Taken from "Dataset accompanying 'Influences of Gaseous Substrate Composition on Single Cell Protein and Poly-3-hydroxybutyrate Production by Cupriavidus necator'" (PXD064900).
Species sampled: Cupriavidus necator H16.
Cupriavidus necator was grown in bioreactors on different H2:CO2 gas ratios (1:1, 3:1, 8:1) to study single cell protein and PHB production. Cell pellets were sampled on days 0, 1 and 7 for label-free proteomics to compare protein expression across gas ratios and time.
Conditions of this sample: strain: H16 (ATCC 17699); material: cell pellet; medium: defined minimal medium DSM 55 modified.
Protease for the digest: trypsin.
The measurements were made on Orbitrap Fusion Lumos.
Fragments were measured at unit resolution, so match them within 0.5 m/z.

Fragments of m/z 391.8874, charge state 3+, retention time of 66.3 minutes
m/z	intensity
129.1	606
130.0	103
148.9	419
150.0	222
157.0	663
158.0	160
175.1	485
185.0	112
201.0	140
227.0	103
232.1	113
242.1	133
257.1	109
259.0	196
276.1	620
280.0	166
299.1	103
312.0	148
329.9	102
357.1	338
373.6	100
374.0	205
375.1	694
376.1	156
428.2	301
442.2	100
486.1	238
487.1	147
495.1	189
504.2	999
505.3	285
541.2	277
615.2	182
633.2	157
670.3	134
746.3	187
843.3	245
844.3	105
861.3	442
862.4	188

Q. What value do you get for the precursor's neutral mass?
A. It is 1172.640 Da, since (m/z − 1.00728) × 3 gives that value.

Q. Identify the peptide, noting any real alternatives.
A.
1) ALKDLEEVTR: 0.99

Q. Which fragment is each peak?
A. 504.2 -> y4, 375.1 -> y3, 276.1 -> y2, 175.1 -> y1, 861.3 -> y7, 428.2 -> b4, 505.3 -> y4+i, 541.2 -> b5, 843.3 -> y7-H2O, 486.1 -> y4-H2O or y8-H2O²⁺, 374.0 -> y6²⁺, 259.0 -> y2-NH3, 495.1 -> y8²⁺, 862.4 -> y7+i, 746.3 -> y6, 615.2 -> y5-H2O, 633.2 -> y5, 376.1 -> y3+i, 670.3 -> b6, 185.0 -> b2, 844.3 -> y7-H2O+i

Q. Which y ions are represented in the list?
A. y1, y2, y3, y4, y5, y6, y7 and y8.

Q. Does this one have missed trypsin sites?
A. missed=1; after K3.

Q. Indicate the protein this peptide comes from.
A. NAD-reducing hydrogenase HoxS subunit alpha (hoxF, P22317), residues 593 to 602.

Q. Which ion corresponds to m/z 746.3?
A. The signal at m/z 746.3 is annotated y6: the last 6 residues (LEEVTR), charge 1+.